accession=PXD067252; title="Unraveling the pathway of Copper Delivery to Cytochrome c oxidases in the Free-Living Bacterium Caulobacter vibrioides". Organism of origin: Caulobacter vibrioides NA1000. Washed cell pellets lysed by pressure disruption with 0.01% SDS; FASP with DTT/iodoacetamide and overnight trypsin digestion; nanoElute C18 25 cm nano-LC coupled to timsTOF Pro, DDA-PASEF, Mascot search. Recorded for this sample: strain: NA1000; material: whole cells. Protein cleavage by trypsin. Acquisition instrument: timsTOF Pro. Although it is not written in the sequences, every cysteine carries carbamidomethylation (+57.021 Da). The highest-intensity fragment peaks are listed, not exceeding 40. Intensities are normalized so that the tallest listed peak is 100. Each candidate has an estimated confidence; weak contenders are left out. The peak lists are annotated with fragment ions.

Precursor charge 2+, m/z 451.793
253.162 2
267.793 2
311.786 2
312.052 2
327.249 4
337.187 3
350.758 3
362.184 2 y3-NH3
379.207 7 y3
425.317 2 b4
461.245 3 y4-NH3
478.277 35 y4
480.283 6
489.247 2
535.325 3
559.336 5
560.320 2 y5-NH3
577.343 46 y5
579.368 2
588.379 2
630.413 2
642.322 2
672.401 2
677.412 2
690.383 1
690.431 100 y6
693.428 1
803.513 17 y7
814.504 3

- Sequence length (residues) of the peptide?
  It contains 8 residues.

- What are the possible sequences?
  VLLVVFGR, 99%

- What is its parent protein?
  Uncharacterized protein (CCNA_00420, A0A0H3C3P2), residues 57 to 64.

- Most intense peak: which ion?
  m/z 690.431 = y6; the last 6 residues (LVVFGR), charge 1+.